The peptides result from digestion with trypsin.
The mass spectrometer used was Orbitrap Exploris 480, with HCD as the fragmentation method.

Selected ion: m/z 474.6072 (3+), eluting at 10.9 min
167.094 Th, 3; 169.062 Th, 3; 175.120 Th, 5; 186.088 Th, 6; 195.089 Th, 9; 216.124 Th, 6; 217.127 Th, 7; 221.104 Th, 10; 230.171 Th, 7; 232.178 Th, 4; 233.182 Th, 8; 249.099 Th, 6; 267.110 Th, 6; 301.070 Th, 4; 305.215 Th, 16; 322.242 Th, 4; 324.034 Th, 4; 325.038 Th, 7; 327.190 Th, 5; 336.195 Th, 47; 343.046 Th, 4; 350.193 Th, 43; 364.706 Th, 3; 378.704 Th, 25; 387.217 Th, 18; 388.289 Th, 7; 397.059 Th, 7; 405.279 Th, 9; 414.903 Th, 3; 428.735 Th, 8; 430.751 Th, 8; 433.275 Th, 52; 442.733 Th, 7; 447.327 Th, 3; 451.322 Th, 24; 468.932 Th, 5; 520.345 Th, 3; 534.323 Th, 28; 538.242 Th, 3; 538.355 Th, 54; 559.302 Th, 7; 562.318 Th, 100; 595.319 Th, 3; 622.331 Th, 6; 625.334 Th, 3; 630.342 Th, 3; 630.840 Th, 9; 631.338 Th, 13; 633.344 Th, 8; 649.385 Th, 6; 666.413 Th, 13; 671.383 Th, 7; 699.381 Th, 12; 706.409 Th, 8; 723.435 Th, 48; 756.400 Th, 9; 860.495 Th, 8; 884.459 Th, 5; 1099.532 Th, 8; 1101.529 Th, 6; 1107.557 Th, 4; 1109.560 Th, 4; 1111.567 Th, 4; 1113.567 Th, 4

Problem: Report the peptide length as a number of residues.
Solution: Its length is 7 residues.

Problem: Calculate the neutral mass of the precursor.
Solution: That works out to 1420.800 Da: (m/z − 1.00728) × 3.

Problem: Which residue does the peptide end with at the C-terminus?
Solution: That is lysine (K).

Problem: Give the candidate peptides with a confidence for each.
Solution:
1) (+304.21)-QEHGQSK(+304.21), 99%

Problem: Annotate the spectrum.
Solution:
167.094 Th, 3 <HG-CO internal>; 169.062 Th, 3 <?>; 175.120 Th, 5 <?>; 186.088 Th, 6 <GQ internal>; 195.089 Th, 9 <HG internal>; 216.124 Th, 6 <?>; 217.127 Th, 7 <?>; 221.104 Th, 10 <?>; 230.171 Th, 7 <?>; 232.178 Th, 4 <?>; 233.182 Th, 8 <?>; 249.099 Th, 6 <EH-H2O internal>; 267.110 Th, 6 <EH internal>; 301.070 Th, 4 <?>; 305.215 Th, 16 <intact tag>; 322.242 Th, 4 <?>; 324.034 Th, 4 <?>; 325.038 Th, 7 <?>; 327.190 Th, 5 <?>; 336.195 Th, 47 <?>; 343.046 Th, 4 <?>; 350.193 Th, 43 <b3(2+)>; 364.706 Th, 3 <?>; 378.704 Th, 25 <b4(2+)>; 387.217 Th, 18 <?>; 388.289 Th, 7 <?>; 397.059 Th, 7 <?>; 405.279 Th, 9 <a1>; 414.903 Th, 3 <?>; 428.735 Th, 8 <?>; 430.751 Th, 8 <y5(2+)>; 433.275 Th, 52 <b1>; 442.733 Th, 7 <b5(2+)>; 447.327 Th, 3 <?>; 451.322 Th, 24 <y1>; 468.932 Th, 5 <precursor-NH3(3+)>; 520.345 Th, 3 <y2-H2O>; 534.323 Th, 28 <a2>; 538.242 Th, 3 <?>; 538.355 Th, 54 <y2>; 559.302 Th, 7 <?>; 562.318 Th, 100 <b2>; 595.319 Th, 3 <?>; 622.331 Th, 6 <?>; 625.334 Th, 3 <?>; 630.342 Th, 3 <?>; 630.840 Th, 9 <?>; 631.338 Th, 13 <?>; 633.344 Th, 8 <?>; 649.385 Th, 6 <y3-NH3>; 666.413 Th, 13 <y3>; 671.383 Th, 7 <a3>; 699.381 Th, 12 <b3>; 706.409 Th, 8 <y4-NH3>; 723.435 Th, 48 <y4>; 756.400 Th, 9 <b4>; 860.495 Th, 8 <y5>; 884.459 Th, 5 <b5>; 1099.532 Th, 8 <?>; 1101.529 Th, 6 <?>; 1107.557 Th, 4 <?>; 1109.560 Th, 4 <?>; 1111.567 Th, 4 <?>; 1113.567 Th, 4 <?>

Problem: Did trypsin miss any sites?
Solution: No, none.

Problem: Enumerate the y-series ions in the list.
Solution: y1, y2, y3, y4 and y5.